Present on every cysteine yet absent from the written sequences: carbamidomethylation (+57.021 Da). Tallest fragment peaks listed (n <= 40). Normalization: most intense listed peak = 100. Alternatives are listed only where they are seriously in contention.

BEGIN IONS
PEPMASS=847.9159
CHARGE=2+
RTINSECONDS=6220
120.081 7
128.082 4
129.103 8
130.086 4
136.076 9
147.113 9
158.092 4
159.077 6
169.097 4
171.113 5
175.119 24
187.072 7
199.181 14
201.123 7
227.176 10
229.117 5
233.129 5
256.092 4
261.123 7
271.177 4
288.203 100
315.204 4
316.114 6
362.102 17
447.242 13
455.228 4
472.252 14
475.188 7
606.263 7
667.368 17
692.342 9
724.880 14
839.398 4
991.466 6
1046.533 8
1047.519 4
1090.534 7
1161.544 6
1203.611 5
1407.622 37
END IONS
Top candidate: MDDILVDRYGNDLR
Posterior probability: 90%
Mods: none
Molecular formula: C71H115N21O25S
Calculated mass: 1693.8094 Da
Intensity explained: 67%
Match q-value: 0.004
Protein match: NADH dehydrogenase [ubiquinone] 1 alpha subcomplex subunit 10, mitochondrial (nuo-4, Q21233)
Order not fixed by the main ion series: M1-D2, L5-D12
Peaks accounted for: 136.076: imm Y, 158.092: y1-NH3, 175.119: y1, 199.181: int(IL-CO), 201.123: int(DI-CO), 227.176: int(IL), 229.117: int(DI), 271.177: y2-NH3, 288.203: y2, 362.102: b3, 475.188: b4, 667.368: y11^2, 724.880: y12^2, 839.398: precursor-NH3^2, 991.466: y8-NH3, 1090.534: y9-NH3, 1203.611: y10-NH3, 1407.622: b12

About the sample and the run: Organisms in this study: Caenorhabditis elegans and Homo sapiens. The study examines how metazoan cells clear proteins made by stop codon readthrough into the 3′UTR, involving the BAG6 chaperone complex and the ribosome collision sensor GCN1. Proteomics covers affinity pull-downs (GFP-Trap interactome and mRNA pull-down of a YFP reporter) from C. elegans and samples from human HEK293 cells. Proteins were cut into peptides with trypsin. Measured on Q Exactive HF (HCD).